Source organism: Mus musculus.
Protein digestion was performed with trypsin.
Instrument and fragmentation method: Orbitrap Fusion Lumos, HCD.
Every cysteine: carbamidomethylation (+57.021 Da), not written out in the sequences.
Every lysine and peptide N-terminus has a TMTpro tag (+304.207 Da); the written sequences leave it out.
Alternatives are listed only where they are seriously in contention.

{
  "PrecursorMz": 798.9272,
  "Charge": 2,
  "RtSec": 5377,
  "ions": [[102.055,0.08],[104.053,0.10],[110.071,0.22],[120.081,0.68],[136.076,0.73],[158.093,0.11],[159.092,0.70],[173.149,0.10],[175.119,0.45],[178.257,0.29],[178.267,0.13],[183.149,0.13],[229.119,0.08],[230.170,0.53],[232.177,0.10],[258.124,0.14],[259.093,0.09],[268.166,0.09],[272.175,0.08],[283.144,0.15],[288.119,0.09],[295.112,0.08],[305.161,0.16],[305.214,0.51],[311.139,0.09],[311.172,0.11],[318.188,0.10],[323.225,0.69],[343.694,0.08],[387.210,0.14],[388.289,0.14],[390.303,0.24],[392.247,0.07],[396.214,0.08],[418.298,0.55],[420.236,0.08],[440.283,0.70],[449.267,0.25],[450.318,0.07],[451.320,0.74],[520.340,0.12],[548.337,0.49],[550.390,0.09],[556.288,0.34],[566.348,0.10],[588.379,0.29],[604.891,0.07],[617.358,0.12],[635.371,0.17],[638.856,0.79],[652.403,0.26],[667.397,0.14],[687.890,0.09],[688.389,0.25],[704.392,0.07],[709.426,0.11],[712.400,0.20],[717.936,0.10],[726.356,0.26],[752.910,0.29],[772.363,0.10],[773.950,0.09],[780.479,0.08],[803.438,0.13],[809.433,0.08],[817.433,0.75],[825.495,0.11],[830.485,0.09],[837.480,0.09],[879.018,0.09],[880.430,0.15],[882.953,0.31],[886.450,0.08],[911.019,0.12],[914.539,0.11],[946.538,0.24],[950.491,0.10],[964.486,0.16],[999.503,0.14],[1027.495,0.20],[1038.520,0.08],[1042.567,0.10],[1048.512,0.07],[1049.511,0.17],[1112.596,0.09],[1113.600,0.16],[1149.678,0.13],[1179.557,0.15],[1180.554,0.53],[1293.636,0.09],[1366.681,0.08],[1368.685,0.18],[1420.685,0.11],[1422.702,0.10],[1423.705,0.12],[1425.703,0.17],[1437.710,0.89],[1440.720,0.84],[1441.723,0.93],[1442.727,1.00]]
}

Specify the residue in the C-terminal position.
Arginine, R.

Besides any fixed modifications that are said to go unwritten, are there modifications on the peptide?
The answer is no.

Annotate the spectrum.
y1 175.119
y4 556.288
y6 772.363
y8 1048.512
y9 1179.557
b1 418.298
b3 712.400
b4 825.495
b7 1112.596
y1-NH3 158.093
y2-NH3 305.161
a1 390.303
imm E 102.055
imm M 104.053
imm F 120.081
imm Y 136.076
cleaved tag 305.214

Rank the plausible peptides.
{"IMYLSEAYFR": "99%"}

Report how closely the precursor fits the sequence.
The calculated m/z is 798.9244, so the error is +3.5 ppm.

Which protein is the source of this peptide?
Sulfide:quinone oxidoreductase, mitochondrial (Sqor, Q9R112), residues 208 to 217.